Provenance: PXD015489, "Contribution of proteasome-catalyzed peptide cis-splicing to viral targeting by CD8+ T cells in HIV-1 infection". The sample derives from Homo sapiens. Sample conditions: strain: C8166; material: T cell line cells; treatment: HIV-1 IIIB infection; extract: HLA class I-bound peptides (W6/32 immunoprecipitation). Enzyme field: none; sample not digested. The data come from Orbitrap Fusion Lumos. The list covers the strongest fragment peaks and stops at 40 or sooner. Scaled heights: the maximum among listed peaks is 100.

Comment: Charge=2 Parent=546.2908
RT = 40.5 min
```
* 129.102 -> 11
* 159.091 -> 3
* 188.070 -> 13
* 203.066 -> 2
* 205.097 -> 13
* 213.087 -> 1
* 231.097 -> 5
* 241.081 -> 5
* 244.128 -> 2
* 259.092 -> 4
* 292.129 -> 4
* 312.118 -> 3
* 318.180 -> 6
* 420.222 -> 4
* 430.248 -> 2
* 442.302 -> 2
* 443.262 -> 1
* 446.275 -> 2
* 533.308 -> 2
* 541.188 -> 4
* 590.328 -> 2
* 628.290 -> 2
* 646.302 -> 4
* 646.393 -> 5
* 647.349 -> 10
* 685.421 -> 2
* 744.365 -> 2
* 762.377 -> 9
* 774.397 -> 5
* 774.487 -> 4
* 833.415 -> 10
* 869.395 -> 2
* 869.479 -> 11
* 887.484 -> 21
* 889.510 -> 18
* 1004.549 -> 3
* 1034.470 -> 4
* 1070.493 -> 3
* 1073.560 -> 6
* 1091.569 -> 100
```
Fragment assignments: 1091.569: prec, 887.484: b8, 889.510: y7, 205.097: y1, 869.479: b8-H2O, 318.180: y2, 646.393: y5, 774.397: b7, 774.487: y6, 646.302: b6, 159.091: immonium W, 1004.549: y8, 446.275: y3, 628.290: b6-H2O, 203.066: b2, 442.302: int(TVKL)
First choice: SDDKTVKLW [0.99]
Calculated mass: 1090.5659 Da
Error: +1.1 ppm
Explained intensity: 65%
Backbone bonds with an ion: 7 of 8
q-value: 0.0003
Protein: POC1 centriolar protein homolog A (POC1A, Q8NBT0)
Residues: 164-172
Taxon: Homo sapiens
Measured neutral mass: 1090.567 Da
Residues whose order the peaks leave open: T5-V6
Likely interfering peptide: EEADGGLKSW, 2+, precursor 546.25. Ions: 259.092: b2, 292.129: y2, 420.222: y3, 533.308: y4, 590.328: y5, 647.349: y6, 762.377: y7, 833.415: y8